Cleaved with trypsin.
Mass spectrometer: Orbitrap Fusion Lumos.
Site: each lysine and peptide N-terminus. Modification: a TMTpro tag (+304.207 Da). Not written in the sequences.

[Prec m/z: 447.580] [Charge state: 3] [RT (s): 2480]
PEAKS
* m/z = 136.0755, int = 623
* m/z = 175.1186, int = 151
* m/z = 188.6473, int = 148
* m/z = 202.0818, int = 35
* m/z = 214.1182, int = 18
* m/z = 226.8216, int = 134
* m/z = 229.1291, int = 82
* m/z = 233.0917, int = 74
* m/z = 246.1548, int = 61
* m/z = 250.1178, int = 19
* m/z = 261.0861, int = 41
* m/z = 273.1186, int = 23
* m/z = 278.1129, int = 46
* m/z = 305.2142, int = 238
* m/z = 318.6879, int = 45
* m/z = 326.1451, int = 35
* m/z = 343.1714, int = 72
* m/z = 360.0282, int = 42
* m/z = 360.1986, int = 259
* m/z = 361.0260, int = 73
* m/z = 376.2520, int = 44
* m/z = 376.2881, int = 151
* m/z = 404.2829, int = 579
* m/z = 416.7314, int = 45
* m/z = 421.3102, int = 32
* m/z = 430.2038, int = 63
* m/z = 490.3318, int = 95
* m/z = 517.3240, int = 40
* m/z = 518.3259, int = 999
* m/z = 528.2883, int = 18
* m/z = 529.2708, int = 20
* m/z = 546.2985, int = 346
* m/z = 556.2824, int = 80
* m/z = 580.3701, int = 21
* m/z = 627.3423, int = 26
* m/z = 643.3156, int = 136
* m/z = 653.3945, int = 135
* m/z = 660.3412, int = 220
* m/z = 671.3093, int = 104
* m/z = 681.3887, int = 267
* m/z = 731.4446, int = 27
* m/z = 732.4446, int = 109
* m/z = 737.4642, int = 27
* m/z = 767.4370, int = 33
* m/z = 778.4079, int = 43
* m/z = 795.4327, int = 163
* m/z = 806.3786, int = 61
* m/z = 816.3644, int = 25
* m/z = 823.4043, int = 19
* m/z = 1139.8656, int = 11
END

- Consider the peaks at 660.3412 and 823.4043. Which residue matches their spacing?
  Taking the difference yields 163.0631, in agreement with tyrosine (Y), residue mass 163.0633.

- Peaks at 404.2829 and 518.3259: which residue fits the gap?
  The gap is 114.0430, which matches asparagine (N), residue mass 114.0429.

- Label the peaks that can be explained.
  175.1186: y(1)
246.1548: y(2)
360.1986: y(3)
546.2985: y(5)
660.3412: y(6)
823.4043: y(7)
404.2829: b(1)
518.3259: b(2)
681.3887: b(3)
795.4327: b(4)
229.1291: y(2)-NH3
343.1714: y(3)-NH3
430.2038: y(4)-NH3
528.2883: y(5)-H2O
529.2708: y(5)-NH3
643.3156: y(6)-NH3
806.3786: y(7)-NH3
778.4079: b(4)-NH3
376.2881: a(1)
490.3318: a(2)
653.3945: a(3)
767.4370: a(4)
202.0818: SN internal
214.1182: NV internal
250.1178: NY-CO internal
273.1186: SNA internal
278.1129: NY internal
136.0755: Imm-Y
305.2142: intact tag

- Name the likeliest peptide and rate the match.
  VNYNVSNAR
Conf.: firm, 99%

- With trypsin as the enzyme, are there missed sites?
  Zero.